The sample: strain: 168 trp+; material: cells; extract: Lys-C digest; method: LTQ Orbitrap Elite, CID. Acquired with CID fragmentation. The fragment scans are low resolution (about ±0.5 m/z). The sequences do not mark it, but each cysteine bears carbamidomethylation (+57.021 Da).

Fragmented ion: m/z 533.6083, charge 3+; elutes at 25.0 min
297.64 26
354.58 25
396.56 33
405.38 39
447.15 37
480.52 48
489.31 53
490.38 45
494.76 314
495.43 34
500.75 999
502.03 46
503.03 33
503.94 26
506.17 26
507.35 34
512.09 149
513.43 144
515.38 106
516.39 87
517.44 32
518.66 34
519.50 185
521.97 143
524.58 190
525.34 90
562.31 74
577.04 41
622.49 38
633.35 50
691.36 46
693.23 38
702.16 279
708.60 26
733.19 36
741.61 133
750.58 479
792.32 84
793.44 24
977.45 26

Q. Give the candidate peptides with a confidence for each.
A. {"VPGRLVGQTEDENGK": "almost certain, 99%"}

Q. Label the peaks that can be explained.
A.
447.15: y4
562.31: y5
691.36: y6
792.32: y7
977.45: y9
489.31: y9(2+)
702.16: y13(2+)
750.58: y14(2+)
500.75: y14(3+)
622.49: b6
519.50: b10(2+)
577.04: b11(2+)
741.61: y14-H2O(2+)
494.76: y14-H2O(3+)
793.44: y7+i

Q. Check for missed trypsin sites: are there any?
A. 1 found, after R4.